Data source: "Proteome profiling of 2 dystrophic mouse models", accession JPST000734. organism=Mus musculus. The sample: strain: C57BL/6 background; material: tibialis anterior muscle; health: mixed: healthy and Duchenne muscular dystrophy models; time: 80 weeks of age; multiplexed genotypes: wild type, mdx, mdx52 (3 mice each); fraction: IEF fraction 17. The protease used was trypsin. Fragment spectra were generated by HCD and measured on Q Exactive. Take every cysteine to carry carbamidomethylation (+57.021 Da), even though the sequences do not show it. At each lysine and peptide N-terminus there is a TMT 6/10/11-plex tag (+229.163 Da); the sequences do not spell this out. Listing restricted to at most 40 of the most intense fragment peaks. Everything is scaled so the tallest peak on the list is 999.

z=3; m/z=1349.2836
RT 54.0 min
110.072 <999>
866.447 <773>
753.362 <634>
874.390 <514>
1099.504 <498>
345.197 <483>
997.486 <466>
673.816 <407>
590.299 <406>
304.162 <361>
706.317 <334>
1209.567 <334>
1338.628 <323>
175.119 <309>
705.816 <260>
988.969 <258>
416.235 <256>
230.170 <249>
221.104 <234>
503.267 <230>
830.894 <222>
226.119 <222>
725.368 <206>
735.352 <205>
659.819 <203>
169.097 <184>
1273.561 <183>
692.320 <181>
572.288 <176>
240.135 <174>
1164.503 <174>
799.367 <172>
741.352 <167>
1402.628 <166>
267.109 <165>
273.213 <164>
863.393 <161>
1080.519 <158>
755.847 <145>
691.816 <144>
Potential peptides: {"DASSYLMM(+15.99)EHVSGALSDLSFGEAPAAPQPSM(+15.99)SSEER": "90%"}
Formula: C167[13C]4H266N43[15N]O63S3
Theoretical neutral mass: 4044.8230 Da
Share of listed intensity explained: 78%
Cleavages seen: 12 of 35
From protein: Glycogenin-1 (Gyg1, Q9R062)
Location: 269-304
Species: Mus musculus
Precursor neutral mass: 4044.829 Da
Order not shown by the fragments: M8-E9, V11-A23, P24-E34
Fragment annotation: 110.072 (imm. H), 169.097 (internal AP), 175.119 (y1), 226.119 (internal PQ), 230.170 (tag ion), 240.135 (internal APA), 267.109 (internal EH), 304.162 (y2), 345.197 (b1), 416.235 (b2), 503.267 (b3), 572.288 (b4-18), 590.299 (b4), 705.816 (b10^2), 706.317 (b10^2+i), 725.368 (a5), 735.352 (b5-18), 753.362 (b5), 866.447 (b6), 874.390 (y8-64), 997.486 (b7), 1080.519 (b8-64), 1099.504 (y10-64), 1209.567 (b9-64), 1273.561 (b9), 1338.628 (y13-64), 1402.628 (y13)